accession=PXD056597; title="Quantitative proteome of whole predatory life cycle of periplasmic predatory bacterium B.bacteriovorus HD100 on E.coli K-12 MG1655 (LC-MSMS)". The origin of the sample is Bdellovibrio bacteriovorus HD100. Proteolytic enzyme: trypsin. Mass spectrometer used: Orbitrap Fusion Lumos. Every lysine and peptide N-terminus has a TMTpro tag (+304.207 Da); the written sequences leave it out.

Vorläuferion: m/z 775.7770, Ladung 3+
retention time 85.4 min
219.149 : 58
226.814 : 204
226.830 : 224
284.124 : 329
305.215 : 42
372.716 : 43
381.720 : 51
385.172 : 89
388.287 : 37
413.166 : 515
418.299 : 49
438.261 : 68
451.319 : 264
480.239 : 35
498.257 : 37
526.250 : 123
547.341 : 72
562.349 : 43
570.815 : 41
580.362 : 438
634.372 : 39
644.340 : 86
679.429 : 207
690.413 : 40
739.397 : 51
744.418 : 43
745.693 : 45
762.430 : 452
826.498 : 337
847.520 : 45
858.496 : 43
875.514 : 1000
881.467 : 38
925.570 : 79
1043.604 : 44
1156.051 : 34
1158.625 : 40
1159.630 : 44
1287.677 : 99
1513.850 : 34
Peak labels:
y1 +K 451.319
y2 +E 580.362
y3 +V 679.429
y4 +F 826.498
y5 +V 925.570
b1 +I 418.299
b2 +E 547.341
b3 +S 634.372
b4 +Q 762.430
b5 +L 875.514
b7 +PA 1043.604
b8 +D 1158.625
b9 +E 1287.677
y2-H2O 562.349
b4-H2O 744.418
b5-NH3 858.496
a5 847.520
int PAD 284.124
int PADE 413.166
int PADEL 526.250
intact tag 305.215
b8 M+1 1159.630
Plausible peptides:
#1 IESQLPADELVFVEK (high, 99%)
Modified residues: only the fixed ones | Matched intensity: 78% | Cleavages seen: 13 of 14 | Protein: Lysyl-tRNA synthetase (Bd0702, Q6MPY6) | Organism: Bdellovibrio bacteriovorus | Residues the ladder does not order: P6-A7